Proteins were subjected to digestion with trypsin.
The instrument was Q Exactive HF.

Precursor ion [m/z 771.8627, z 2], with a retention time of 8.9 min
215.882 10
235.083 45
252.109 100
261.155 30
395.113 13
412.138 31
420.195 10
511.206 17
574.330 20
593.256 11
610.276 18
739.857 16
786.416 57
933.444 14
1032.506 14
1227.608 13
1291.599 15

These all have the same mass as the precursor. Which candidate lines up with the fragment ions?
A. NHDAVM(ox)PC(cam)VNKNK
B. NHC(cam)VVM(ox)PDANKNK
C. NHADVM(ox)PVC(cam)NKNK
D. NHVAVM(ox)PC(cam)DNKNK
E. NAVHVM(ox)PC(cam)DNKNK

B, namely NHC(cam)VVM(ox)PDANKNK. Totals of matched b and y ions: 3 for A, 10 for B, 3 for C, 3 for D and 1 for E.

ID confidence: firm
Explained peaks:
b2-NH3 235.083
b2 252.109
y2 261.155
b3-NH3 395.113
b3 412.138
b4 511.206
y5 574.330
b5-NH3 593.256
b5 610.276
precursor-CH4SO^2 739.857
y7 786.416
y8 933.444
y9 1032.506
y11-CH4SO 1227.608
y11 1291.599